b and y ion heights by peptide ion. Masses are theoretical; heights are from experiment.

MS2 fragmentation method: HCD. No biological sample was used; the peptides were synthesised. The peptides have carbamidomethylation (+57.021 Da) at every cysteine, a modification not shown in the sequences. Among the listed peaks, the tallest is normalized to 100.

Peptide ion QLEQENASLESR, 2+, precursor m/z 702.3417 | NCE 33
175.119 / 85.7 (y1),
242.150 / 71.4 (b2),
262.151 / 85.7 (y2),
371.193 / 100.0 (b3),
391.194 / 42.8 (y3),
504.278 / 28.6 (y4),
591.310 / 78.6 (y5),
662.347 / 78.6 (y6),
776.390 / 85.7 (y7),
905.432 / 71.4 (y8),
1033.491 / 78.6 (y9),
1162.533 / 92.9 (y10)

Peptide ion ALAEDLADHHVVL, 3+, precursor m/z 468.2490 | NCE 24
132.102 / 8.0 (y1),
185.128 / 26.0 (b2),
231.170 / 9.0 (y2),
256.166 / 3.0 (b3),
452.256 / 2.0 (y8^2+),
500.235 / 1.0 (b5),
509.769 / 5.0 (y9^2+),
537.254 / 5.0 (b10^2+),
574.291 / 9.0 (y10^2+),
586.788 / 7.0 (b11^2+),
604.357 / 2.0 (y5),
609.809 / 100.0 (y11^2+),
636.323 / 2.0 (b12^2+),
666.351 / 10.0 (y12^2+),
719.383 / 2.0 (y6),
790.421 / 4.0 (y7),
903.505 / 1.0 (y8),
1018.532 / 2.0 (y9)

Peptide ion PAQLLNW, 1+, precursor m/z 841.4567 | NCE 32
169.097 / 7.0 (b2),
297.156 / 100.0 (b3),
319.140 / 6.0 (y2),
410.240 / 65.0 (b4),
523.324 / 18.0 (b5),
637.367 / 7.0 (b6)

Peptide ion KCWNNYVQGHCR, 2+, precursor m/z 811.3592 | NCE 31
175.119 / 15.0 (y1),
289.133 / 42.0 (b2),
335.150 / 40.0 (y2),
472.209 / 24.0 (y3),
475.212 / 15.0 (b3),
529.230 / 81.0 (y4),
589.255 / 7.0 (b4),
657.289 / 78.0 (y5),
667.296 / 21.0 (y10^2+),
703.298 / 8.0 (b5),
747.312 / 55.0 (y11^2+),
756.357 / 77.0 (y6),
866.361 / 10.0 (b6),
919.420 / 46.0 (y7),
965.430 / 10.0 (b7),
1033.463 / 53.0 (y8),
1093.488 / 8.0 (b8),
1147.506 / 64.0 (y9),
1287.569 / 7.0 (b10),
1333.585 / 100.0 (y10),
1493.616 / 40.0 (y11)

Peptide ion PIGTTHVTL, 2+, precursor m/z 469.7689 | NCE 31
132.102 / 55.0 (y1),
211.144 / 42.0 (b2),
233.150 / 45.0 (y2),
268.166 / 15.0 (b3),
304.164 / 99.0 (b6^2+),
353.698 / 27.0 (b7^2+),
404.222 / 26.0 (b8^2+),
469.277 / 100.0 (y4),
470.261 / 50.0 (b5),
607.320 / 73.0 (b6),
728.394 / 55.0 (y7),
841.478 / 37.0 (y8)

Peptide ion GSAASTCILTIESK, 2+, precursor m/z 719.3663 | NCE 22
145.061 / 3.0 (b2),
147.113 / 8.0 (y1),
216.098 / 39.0 (b3),
234.145 / 36.0 (y2),
287.135 / 68.0 (b4),
363.187 / 65.0 (y3),
374.167 / 29.0 (b5),
475.215 / 12.0 (b6),
476.271 / 32.0 (y4),
482.263 / 2.0 (y8^2+),
532.786 / 5.0 (y9^2+),
576.302 / 8.0 (y10^2+),
577.319 / 69.0 (y5),
611.821 / 22.0 (y11^2+),
635.245 / 7.0 (b7),
647.340 / 25.0 (y12^2+),
690.403 / 49.0 (y6),
690.856 / 3.0 (y13^2+),
748.329 / 11.0 (b8),
803.487 / 27.0 (y7),
861.413 / 16.0 (b9),
962.461 / 9.0 (b10),
963.518 / 60.0 (y8),
1064.566 / 64.0 (y9),
1075.545 / 8.0 (b11),
1151.598 / 100.0 (y10),
1204.588 / 7.0 (b12),
1222.635 / 22.0 (y11),
1291.620 / 2.0 (b13),
1293.672 / 3.0 (y12)

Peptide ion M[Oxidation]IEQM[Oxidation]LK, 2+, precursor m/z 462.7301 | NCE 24
147.113 / 13.0 (y1),
260.197 / 6.0 (y2),
261.127 / 27.0 (b2),
332.670 / 2.0 (y5^2+),
389.212 / 3.0 (y6^2+),
390.169 / 9.0 (b3),
407.232 / 7.0 (y3),
518.228 / 2.0 (b4),
535.291 / 22.0 (y4),
664.333 / 100.0 (y5),
665.263 / 2.0 (b5),
777.417 / 15.0 (y6),
778.347 / 2.0 (b6)

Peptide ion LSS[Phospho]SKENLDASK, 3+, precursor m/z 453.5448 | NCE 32
147.113 / 100.0 (y1),
201.123 / 46.0 (b2),
234.145 / 86.0 (y2),
267.150 / 10.0 (y5^2+),
305.182 / 96.0 (y3),
420.209 / 79.0 (y4),
452.740 / 33.0 (y8^2+),
496.256 / 33.0 (y9^2+),
533.293 / 39.0 (y5),
623.272 / 28.0 (y11^2+),
647.336 / 70.0 (y6),
776.378 / 92.0 (y7),
904.473 / 35.0 (y8)

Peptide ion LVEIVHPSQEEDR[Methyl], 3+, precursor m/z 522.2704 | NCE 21
213.160 / 16.0 (b2),
342.202 / 2.0 (b3),
437.699 / 2.0 (y7^2+),
506.228 / 3.0 (y8^2+),
555.762 / 4.0 (y9^2+),
612.304 / 8.0 (y10^2+),
676.826 / 100.0 (y11^2+),
726.360 / 13.0 (y12^2+),
874.390 / 3.0 (y7)

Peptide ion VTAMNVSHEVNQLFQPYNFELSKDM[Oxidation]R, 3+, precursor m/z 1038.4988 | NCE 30
175.119 / 6.0 (y1),
201.123 / 8.0 (b2),
272.160 / 7.0 (b3),
322.154 / 62.0 (y2),
437.181 / 7.0 (y3),
517.244 / 10.0 (b5),
578.277 / 6.0 (y9^2+),
591.782 / 21.0 (b11^2+),
616.312 / 7.0 (b6),
652.308 / 11.0 (y5),
655.812 / 84.0 (b12^2+),
708.335 / 97.0 (y11^2+),
712.354 / 31.0 (b13^2+),
765.392 / 20.0 (y6),
772.364 / 10.0 (y12^2+),
845.898 / 7.0 (y13^2+),
894.435 / 23.0 (y7),
969.446 / 34.0 (b9),
1041.503 / 26.0 (y8),
1068.514 / 39.0 (b10),
1155.546 / 11.0 (y9),
1182.557 / 25.0 (b11),
1249.592 / 31.0 (y20^2+),
1310.616 / 36.0 (b12),
1318.610 / 9.0 (y10),
1415.662 / 100.0 (y11),
1423.700 / 25.0 (b13),
1543.721 / 19.0 (y12),
1570.768 / 20.0 (b14),
1698.827 / 26.0 (b15)

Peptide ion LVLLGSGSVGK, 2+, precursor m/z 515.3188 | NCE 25
204.134 / 5.0 (y2),
213.160 / 100.0 (b2),
303.203 / 2.0 (y3),
326.244 / 54.0 (b3),
352.701 / 1.0 (y8^2+),
390.235 / 1.0 (y4),
409.243 / 23.0 (y9^2+),
439.328 / 8.0 (b4),
447.256 / 4.0 (y5),
458.777 / 2.0 (y10^2+),
496.349 / 1.0 (b5),
534.288 / 8.0 (y6),
591.310 / 81.0 (y7),
704.394 / 43.0 (y8),
817.478 / 77.0 (y9),
916.546 / 4.0 (y10)

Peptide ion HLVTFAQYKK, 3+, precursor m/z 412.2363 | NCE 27
147.113 / 26.0 (y1),
219.639 / 3.0 (y3^2+),
226.137 / 2.0 (b4^2+),
251.150 / 66.0 (b2),
275.208 / 27.0 (y2),
283.668 / 6.0 (y4^2+),
319.187 / 24.0 (y5^2+),
335.190 / 8.0 (b6^2+),
350.219 / 42.0 (b3),
392.721 / 10.0 (y6^2+),
438.271 / 61.0 (y3),
443.245 / 10.0 (y7^2+),
451.266 / 100.0 (b4),
492.779 / 12.0 (y8^2+),
566.330 / 53.0 (y4),
598.335 / 76.0 (b5),
637.367 / 77.0 (y5),
669.372 / 22.0 (b6),
784.435 / 19.0 (y6),
797.430 / 6.0 (b7),
885.483 / 15.0 (y7),
960.494 / 2.0 (b8)

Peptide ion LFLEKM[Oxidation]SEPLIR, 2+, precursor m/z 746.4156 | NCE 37
175.119 / 32.0 (y1),
261.160 / 100.0 (b2),
288.203 / 6.0 (y2),
374.244 / 13.0 (b3),
495.276 / 10.0 (y8^2+),
498.340 / 72.0 (y4),
503.286 / 5.0 (b4),
559.797 / 3.0 (y9^2+),
616.339 / 2.0 (y10^2+),
627.382 / 12.0 (y5),
689.874 / 4.0 (y11^2+),
714.414 / 63.0 (y6),
861.450 / 22.0 (y7),
989.545 / 12.0 (y8),
1118.587 / 8.0 (y9),
1231.672 / 6.0 (y10),
1378.740 / 2.0 (y11)

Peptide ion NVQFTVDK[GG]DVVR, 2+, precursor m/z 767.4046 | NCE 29
175.119 / 21.0 (y1),
214.119 / 30.0 (b2),
274.187 / 10.0 (y2),
342.177 / 46.0 (b3),
373.256 / 12.0 (y3),
488.283 / 10.0 (y4),
596.820 / 10.0 (y9^2+),
660.849 / 14.0 (y10^2+),
710.383 / 8.0 (y11^2+),
730.421 / 26.0 (y5),
845.448 / 48.0 (y6),
944.516 / 39.0 (y7),
1045.564 / 100.0 (y8),
1192.632 / 99.0 (y9),
1320.691 / 37.0 (y10)